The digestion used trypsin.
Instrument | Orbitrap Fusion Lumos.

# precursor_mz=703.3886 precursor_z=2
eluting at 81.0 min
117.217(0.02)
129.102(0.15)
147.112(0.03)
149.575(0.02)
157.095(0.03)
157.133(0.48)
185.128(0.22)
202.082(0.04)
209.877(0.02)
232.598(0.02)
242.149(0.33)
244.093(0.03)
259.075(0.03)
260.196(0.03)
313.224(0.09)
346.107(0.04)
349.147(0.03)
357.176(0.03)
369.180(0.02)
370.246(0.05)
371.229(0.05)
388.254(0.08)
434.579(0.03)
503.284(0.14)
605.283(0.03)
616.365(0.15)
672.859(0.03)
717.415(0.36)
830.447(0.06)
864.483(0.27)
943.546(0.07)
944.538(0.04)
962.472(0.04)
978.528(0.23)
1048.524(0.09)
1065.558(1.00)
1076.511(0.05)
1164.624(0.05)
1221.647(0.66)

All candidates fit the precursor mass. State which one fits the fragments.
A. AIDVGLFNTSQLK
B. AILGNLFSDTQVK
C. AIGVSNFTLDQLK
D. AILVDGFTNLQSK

Answer: C (AIGVSNFTLDQLK). Match counts for b and y ions: 6 for A, 3 for B, 13 for C and 3 for D.

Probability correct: 0.99
Peak assignments: y1-H2O at 129.102 | y1 at 147.112 | GV internal at 157.095 | a2 at 157.133 | b2 at 185.128 | SN internal at 202.082 | b3 at 242.149 | DQ internal at 244.093 | y2 at 260.196 | SNF internal at 349.147 | LDQ internal at 357.176 | y3-H2O at 370.246 | y3-NH3 at 371.229 | y3 at 388.254 | y4 at 503.284 | y5 at 616.365 | y6 at 717.415 | y7 at 864.483 | y8 at 978.528 | y9-NH3 at 1048.524 | y9 at 1065.558 | y10 at 1164.624 | y11 at 1221.647